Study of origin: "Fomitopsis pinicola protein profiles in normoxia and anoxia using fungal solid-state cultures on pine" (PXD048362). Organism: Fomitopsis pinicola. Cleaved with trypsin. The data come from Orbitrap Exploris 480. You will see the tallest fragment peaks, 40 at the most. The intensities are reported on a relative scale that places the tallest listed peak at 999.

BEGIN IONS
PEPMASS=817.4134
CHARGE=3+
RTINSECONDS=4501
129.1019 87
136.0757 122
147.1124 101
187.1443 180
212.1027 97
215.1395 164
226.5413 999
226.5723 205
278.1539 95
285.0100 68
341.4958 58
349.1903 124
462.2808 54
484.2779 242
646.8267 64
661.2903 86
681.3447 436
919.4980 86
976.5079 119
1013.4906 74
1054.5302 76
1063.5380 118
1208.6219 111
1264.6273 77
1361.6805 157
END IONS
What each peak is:
147.1124  y1 +K
278.1539  y2 +M
349.1903  y3 +A
462.2808  y4 +I
919.4980  y9
976.5079  y10 +G
1063.5380  y11 +S
1264.6273  y14 +GGS
1361.6805  y15 +P
681.3447  y15^2+
215.1395  b2 +TL
129.1019  y1-18
187.1443  a2
212.1027  int NP
136.0757  imm(Y)
Rank 1: TLNPYNTALTPGGSSGGESALIAMK 0.90
Mods: none; Formula: C105H172N28O37S; Monoisotopic mass: 2449.2159 Da; Precursor mass error: +1.0 ppm; Backbone bonds with an ion: 10 of 24; Protein: amidase (FOMPIDRAFT_130741, S8EQX9); Precursor neutral mass: 2449.218 Da